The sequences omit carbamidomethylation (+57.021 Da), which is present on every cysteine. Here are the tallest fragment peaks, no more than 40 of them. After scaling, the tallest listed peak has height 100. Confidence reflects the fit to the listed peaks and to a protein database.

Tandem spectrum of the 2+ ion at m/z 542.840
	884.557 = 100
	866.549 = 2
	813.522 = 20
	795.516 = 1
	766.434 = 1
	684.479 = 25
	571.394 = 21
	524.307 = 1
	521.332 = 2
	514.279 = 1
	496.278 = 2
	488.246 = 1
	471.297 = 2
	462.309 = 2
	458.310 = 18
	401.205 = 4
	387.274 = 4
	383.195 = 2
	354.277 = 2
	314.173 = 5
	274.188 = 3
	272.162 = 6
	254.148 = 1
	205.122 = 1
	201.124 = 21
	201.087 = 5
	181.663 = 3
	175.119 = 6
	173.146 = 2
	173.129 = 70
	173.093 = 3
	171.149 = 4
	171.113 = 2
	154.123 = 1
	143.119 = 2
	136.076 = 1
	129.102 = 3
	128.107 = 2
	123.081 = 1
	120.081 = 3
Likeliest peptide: TVAELLALVR, 0.99
PTMs: none
Elemental formula: C49H89N13O14
Theoretical neutral mass: 1083.6652 Da
Cleavages seen: 8 of 9
Precursor neutral mass: 1083.665 Da
Order not shown by the fragments: T1-V2
Peaks accounted for:
	884.557 = 100 <y_8>
	866.549 = 2 <y_8-18>
	813.522 = 20 <y_7>
	795.516 = 1 <y_7-18>
	766.434 = 1 <unassigned>
	684.479 = 25 <y_6>
	571.394 = 21 <y_5>
	524.307 = 1 <unassigned>
	521.332 = 2 <unassigned>
	514.279 = 1 <unassigned>
	496.278 = 2 <b_5-18>
	488.246 = 1 <unassigned>
	471.297 = 2 <unassigned>
	462.309 = 2 <unassigned>
	458.310 = 18 <y_4>
	401.205 = 4 <b_4>
	387.274 = 4 <y_3>
	383.195 = 2 <b_4-18>
	354.277 = 2 <unassigned>
	314.173 = 5 <internal-AEL>
	274.188 = 3 <y_2>
	272.162 = 6 <b_3>
	254.148 = 1 <b_3-18>
	205.122 = 1 <unassigned>
	201.124 = 21 <b_2>
	201.087 = 5 <internal-AE>
	181.663 = 3 <unassigned>
	175.119 = 6 <y_1>
	173.146 = 2 <unassigned>
	173.129 = 70 <a_2>
	173.093 = 3 <internal-AE-28>
	171.149 = 4 <unassigned>
	171.113 = 2 <internal-VA>
	154.123 = 1 <unassigned>
	143.119 = 2 <internal-VA-28>
	136.076 = 1 <unassigned>
	129.102 = 3 <unassigned>
	128.107 = 2 <unassigned>
	123.081 = 1 <unassigned>
	120.081 = 3 <unassigned>

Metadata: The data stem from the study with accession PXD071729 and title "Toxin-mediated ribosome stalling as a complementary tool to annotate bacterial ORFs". In terms of species, the sample is from Mycobacterium tuberculosis H37Rv. Digestion: trypsin. Instrument | Orbitrap Eclipse.